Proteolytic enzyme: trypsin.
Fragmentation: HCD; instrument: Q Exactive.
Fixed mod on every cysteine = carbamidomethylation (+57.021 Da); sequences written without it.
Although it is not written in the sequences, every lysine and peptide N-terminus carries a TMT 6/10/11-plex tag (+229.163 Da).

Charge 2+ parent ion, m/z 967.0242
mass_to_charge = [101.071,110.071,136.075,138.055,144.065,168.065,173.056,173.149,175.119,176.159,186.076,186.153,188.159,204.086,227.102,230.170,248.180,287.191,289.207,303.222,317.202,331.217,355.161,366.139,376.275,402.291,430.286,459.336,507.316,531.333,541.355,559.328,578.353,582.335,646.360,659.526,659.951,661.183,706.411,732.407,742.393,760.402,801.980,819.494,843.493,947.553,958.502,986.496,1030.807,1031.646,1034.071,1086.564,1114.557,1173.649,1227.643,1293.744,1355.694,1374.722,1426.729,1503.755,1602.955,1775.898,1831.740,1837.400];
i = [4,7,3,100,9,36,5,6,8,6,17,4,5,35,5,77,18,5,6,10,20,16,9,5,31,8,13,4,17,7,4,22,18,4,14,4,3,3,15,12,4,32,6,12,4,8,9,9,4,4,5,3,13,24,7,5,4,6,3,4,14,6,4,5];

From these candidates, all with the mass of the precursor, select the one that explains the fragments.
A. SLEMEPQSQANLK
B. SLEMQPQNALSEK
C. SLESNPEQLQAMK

C.

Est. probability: 0.99
Assigned peaks: 101.071 imm. Q, 230.170 tag ion, 289.207 a1, 317.202 b1, 355.161 int. PEQ, 376.275 y1, 402.291 a2, 430.286 b2, 507.316 y2, 531.333 a3, 559.328 b3, 578.353 y3, 646.360 b4, 706.411 y4, 732.407 a5, 742.393 b5-H2O, 760.402 b5, 819.494 y5, 947.553 y6, 958.502 a7, 986.496 b7, 1086.564 a8, 1114.557 b8, 1173.649 y8, 1227.643 b9, 1355.694 b10, 1374.722 y10, 1426.729 b11, 1503.755 y11